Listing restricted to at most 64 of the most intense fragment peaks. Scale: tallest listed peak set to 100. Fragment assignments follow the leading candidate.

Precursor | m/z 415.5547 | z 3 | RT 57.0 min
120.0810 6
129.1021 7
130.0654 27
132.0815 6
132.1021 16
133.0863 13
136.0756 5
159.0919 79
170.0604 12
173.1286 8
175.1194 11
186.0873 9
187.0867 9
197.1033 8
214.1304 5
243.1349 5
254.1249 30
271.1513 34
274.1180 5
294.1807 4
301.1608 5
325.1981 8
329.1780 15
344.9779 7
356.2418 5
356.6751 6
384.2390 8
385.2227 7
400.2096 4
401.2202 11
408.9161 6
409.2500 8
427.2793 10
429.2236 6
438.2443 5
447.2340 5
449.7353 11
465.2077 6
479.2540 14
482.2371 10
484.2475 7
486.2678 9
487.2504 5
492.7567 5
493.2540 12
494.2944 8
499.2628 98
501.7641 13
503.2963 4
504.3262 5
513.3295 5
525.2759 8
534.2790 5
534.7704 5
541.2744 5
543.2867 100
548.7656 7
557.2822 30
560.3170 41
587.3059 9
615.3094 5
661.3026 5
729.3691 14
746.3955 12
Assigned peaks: y1 (132.1021), y4 (503.2963), y5 (560.3170), y6 (746.3955), b2 (271.1513), b3 (384.2390), b4 (499.2628), b7 2+ (449.7353), b8 2+ (493.2540), b9 2+ (557.2822), y2-NH3 (243.1349), y3-H2O (329.1780), y4-NH3 (486.2678), y5-NH3 (543.2867), y6-NH3 (729.3691), b2-NH3 (254.1249), b4-NH3 (482.2371), b8-H2O 2+ (484.2475), b9-NH3 2+ (548.7656), a3 (356.2418), int. GR (214.1304), int. GRS (301.1608), int. RID (385.2227), int. WGR (400.2096), int. GRSQ (429.2236), imm W (159.0919)
Assignment: NRIDWGRSQL
P(correct): 0.99
Modified residues: none | Calculated monoisotopic mass: 1243.6422 Da | Explained intensity: 66% | Cleavages seen: 8 of 9 | Protein's organism: Homo sapiens

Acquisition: Sample organism: Homo sapiens. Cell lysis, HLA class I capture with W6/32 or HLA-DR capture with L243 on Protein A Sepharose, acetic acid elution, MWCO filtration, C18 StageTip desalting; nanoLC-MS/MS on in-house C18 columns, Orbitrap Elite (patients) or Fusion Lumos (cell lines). Experimental condition: clinical group: acute myeloid leukemia; extract: HLA-bound peptides (immunoprecipitation). The experiment did not involve protease digestion of the sample. MS2 fragmentation method: HCD.